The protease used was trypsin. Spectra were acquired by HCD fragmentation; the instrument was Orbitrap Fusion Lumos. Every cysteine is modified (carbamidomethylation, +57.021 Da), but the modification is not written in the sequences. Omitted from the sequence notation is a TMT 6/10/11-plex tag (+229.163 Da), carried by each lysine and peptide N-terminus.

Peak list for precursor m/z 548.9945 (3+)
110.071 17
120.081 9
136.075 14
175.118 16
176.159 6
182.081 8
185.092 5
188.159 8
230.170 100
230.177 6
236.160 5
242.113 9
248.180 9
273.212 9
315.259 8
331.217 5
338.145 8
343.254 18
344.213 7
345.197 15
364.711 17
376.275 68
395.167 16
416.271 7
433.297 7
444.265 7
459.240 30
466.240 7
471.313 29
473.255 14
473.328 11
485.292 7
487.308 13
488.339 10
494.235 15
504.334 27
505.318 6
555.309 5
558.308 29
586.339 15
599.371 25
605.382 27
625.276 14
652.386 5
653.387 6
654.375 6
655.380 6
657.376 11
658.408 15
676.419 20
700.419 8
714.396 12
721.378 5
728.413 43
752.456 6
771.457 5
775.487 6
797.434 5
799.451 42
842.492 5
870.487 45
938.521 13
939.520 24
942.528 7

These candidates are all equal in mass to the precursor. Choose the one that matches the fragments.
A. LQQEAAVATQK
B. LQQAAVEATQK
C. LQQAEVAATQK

LQQEAAVATQK, choice A. Ion types: b and y; matched: 11 for A, 7 for B and 8 for C.

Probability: 0.99
Marked peaks:
  230.170 cleaved tag
  315.259 a1
  343.254 b1
  376.275 y1
  471.313 b2
  487.308 y2-17
  504.334 y2
  599.371 b3
  605.382 y3
  658.408 y4-18
  676.419 y4
  700.419 a4
  728.413 b4
  771.457 a5
  775.487 y5
  799.451 b5
  842.492 a6
  870.487 b6